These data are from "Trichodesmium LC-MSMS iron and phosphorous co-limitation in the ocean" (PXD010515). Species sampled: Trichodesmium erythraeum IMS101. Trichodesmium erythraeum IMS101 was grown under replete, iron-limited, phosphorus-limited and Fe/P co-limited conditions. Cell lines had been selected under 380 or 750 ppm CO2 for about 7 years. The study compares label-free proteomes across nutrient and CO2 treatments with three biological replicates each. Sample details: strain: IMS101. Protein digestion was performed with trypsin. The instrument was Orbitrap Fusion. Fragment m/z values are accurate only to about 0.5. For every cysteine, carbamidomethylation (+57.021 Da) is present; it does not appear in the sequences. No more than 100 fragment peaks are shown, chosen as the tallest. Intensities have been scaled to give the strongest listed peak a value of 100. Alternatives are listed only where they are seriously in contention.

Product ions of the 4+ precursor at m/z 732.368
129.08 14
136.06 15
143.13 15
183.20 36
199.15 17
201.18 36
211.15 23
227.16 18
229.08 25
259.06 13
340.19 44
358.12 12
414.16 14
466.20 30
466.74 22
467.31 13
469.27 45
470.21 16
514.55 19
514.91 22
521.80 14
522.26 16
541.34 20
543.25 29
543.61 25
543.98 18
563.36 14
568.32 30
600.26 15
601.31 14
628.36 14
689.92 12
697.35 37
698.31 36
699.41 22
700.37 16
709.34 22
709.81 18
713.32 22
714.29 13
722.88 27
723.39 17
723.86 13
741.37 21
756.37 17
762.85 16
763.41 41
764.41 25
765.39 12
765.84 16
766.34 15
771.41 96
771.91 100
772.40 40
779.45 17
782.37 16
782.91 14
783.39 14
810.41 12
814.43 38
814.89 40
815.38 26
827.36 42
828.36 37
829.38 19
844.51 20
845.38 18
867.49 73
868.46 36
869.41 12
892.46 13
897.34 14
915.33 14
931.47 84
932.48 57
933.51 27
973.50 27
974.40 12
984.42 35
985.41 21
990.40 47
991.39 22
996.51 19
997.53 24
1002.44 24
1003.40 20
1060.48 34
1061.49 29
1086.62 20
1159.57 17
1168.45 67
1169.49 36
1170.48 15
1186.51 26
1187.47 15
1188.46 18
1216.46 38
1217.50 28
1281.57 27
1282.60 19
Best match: DLLDFHSSSPSIPLEEVEPAAEIM[Oxidation]KR, probability 0.99
PTMs: oxidation on M24
Calculated mass: 2925.4430 Da
Intensity explained: 30%
Backbone bonds with an ion: 12 of 25
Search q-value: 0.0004
Organism: Trichodesmium erythraeum
Identified fragments:
  563.36 y4
  763.41 y6
  931.47 y8
  1060.48 y9
  1159.57 y10
  765.84 y13++
  814.89 y14++
  229.08 b2
  741.37 b6
  915.33 b8
  1002.44 b9
  1186.51 b11
  211.15 b2-H2O
  810.41 b7-H2O
  897.34 b8-H2O
  984.42 b9-H2O
  1168.45 b11-H2O
  1281.57 b12-H2O
  201.18 a2
  764.41 y6 isotope
  932.48 y8 isotope
  985.41 b9-H2O isotope
  1061.49 y9 isotope
  1169.49 b11-H2O isotope
  1187.47 b11 isotope
  1282.60 b12-H2O isotope